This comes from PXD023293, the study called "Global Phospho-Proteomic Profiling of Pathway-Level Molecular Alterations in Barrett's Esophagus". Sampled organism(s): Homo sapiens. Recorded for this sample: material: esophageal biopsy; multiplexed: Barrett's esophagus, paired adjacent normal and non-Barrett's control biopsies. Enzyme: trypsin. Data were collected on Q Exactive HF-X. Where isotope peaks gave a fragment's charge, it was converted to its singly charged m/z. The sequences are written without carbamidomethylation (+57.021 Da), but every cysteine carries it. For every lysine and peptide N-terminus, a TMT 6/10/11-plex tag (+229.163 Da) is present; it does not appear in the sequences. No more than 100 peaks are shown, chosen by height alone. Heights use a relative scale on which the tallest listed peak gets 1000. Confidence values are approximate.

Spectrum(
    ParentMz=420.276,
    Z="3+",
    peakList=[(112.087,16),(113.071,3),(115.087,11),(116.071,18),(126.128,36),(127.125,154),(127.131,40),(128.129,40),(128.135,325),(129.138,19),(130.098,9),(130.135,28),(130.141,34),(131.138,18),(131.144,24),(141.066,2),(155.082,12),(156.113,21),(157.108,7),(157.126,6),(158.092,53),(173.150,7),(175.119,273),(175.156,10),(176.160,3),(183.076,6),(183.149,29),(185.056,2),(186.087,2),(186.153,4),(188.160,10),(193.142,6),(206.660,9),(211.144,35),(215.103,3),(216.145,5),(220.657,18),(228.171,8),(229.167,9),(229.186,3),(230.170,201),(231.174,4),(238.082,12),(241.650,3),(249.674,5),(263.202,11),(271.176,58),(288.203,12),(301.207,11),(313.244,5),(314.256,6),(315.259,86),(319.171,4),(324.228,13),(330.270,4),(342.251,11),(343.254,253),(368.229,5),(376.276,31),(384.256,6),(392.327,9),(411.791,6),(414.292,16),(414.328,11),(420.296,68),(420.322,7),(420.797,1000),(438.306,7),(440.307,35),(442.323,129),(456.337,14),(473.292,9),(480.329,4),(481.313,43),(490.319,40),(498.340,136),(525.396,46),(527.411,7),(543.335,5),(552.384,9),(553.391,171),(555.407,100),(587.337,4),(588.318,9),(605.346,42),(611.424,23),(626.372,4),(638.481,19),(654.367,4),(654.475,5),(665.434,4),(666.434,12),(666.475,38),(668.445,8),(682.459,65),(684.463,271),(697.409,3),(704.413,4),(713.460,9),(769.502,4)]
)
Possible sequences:
* IVLVDNK (prob. 0.99)
Molecular formula: C52[13C]8H105N11[15N]2O15
Explained intensity: 37%
Order not fixed by the main ion series: none
Identified fragments:
126.128  reporter ion
127.125  reporter ion
127.131  reporter ion
128.129  reporter ion
128.135  reporter ion
129.138  reporter ion
130.135  reporter ion
130.141  reporter ion
131.138  reporter ion
131.144  reporter ion
230.170  whole tag
231.174  whole tag isotope
315.259  a1
343.254  b1
376.276  y1
414.328  a2
442.323  b2
473.292  y2-NH3
490.319  y2
527.411  a3
555.407  b3
587.337  y3-H2O
588.318  y3-NH3
605.346  y3
654.475  b4
704.413  y4
769.502  b5